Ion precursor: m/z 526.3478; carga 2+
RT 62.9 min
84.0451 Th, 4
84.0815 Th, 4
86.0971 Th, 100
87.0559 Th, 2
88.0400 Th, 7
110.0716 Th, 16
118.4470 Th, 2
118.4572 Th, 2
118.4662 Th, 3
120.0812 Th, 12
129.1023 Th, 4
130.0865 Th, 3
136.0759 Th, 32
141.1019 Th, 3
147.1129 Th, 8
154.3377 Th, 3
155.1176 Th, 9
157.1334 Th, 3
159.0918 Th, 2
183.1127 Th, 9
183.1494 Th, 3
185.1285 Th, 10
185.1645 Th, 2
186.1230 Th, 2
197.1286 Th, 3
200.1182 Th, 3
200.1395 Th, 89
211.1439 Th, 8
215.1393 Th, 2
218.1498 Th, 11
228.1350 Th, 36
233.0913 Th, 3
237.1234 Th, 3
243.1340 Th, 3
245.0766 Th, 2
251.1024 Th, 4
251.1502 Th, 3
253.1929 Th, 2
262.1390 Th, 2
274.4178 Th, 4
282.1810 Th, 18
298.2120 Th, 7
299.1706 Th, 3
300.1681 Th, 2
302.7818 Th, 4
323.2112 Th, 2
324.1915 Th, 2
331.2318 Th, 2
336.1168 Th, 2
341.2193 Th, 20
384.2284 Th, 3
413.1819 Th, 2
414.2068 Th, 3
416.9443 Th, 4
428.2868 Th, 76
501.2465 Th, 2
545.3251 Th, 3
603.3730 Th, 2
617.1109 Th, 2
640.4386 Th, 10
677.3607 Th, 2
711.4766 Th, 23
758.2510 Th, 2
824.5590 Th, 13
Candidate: NLIALVPLAK
Match confidence: secure, 99%
Also possible: n/a
Modified residues: none
Explained intensity: 72%
Backbone bonds with an ion: 7 of 9
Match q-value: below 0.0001
Measured neutral mass: 1050.681 Da
Residues whose order the peaks leave open: N1-L2, L5-V6
Marked peaks: 84.0815 imm. K-NH3, 86.0971 imm. L/I, 87.0559 a1, 129.1023 y1-H2O, 130.0865 y1-NH3, 147.1129 y1, 157.1334 int IA-CO, 183.1494 int PL-CO, 185.1285 int IA, 197.1286 int VP, 200.1395 a2, 211.1439 int PL, 218.1498 y2, 228.1350 b2, 282.1810 int PLA, 298.2120 int LIA, 323.2112 b3-H2O, 324.1915 b3-NH3, 331.2318 y3, 341.2193 b3, 428.2868 y4, 640.4386 y6, 711.4766 y7, 824.5590 y8

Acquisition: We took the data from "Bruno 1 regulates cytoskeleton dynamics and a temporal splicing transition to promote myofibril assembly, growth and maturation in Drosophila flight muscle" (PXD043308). Species sampled: Drosophila melanogaster. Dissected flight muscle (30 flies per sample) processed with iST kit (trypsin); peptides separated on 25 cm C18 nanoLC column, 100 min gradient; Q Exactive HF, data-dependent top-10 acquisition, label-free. Experimental condition: material: flight muscle. Enzyme: trypsin. Instrument and fragmentation method: Q Exactive HF, HCD.